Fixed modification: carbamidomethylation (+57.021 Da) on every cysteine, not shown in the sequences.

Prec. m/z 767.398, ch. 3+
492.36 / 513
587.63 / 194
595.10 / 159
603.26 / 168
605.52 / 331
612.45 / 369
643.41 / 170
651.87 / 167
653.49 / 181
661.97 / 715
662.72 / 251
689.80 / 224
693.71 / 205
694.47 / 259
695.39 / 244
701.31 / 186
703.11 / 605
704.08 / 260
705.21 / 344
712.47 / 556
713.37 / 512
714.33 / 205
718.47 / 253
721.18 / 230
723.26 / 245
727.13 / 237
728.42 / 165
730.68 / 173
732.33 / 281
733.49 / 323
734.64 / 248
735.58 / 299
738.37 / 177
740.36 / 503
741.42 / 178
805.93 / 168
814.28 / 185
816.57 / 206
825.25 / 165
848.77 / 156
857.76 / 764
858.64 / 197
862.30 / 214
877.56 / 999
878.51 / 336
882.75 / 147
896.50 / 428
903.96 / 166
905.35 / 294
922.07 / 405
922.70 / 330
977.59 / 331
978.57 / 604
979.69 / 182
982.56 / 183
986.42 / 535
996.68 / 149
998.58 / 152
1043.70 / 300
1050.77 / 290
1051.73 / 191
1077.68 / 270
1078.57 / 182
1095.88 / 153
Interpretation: VTEQESKPVQMM[Oxidation]YKIGLFR
Match confidence: 80%
Runners-up: VTEQESKPVQM[Oxidation]MYKIGLFR [20%]
These differ only in where the modification sits.
From protein: OVA (OVA, A0A2H4Y8Q2)
Protein positions: 201-219
Protein's organism: Gallus gallus
Fragment ions for the leading candidate:
y4	492.36
y5	605.52
y6	733.49
y7	896.50
y8	1043.70
y13^2+	814.28
y14^2+	857.76
y15^2+	922.07
y16^2+	986.42
y17^2+	1050.77
b9	998.58
b12^2+	703.11
b15^2+	905.35
b14^2+ or y14-H2O^2+	848.77

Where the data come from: The sample analysed here came from Gallus gallus. The study asks how the proteome of the hen egg vitelline membrane changes during 28 days of egg storage at 4 °C and at 20 °C. Membranes from freshly laid eggs and from stored eggs were pooled (six pools of four eggs per condition) and analysed by label-free GeLC-MS/MS in technical triplicate. Sample conditions: strain: Lohmann Tradition laying hens; material: egg vitelline membrane; time: 28 days storage; treatment: storage at 20 °C. The peptides result from digestion with trypsin. Measurements were performed with LTQ Orbitrap Velos as the instrument. MS2 resolution: low (0.5 m/z tolerance).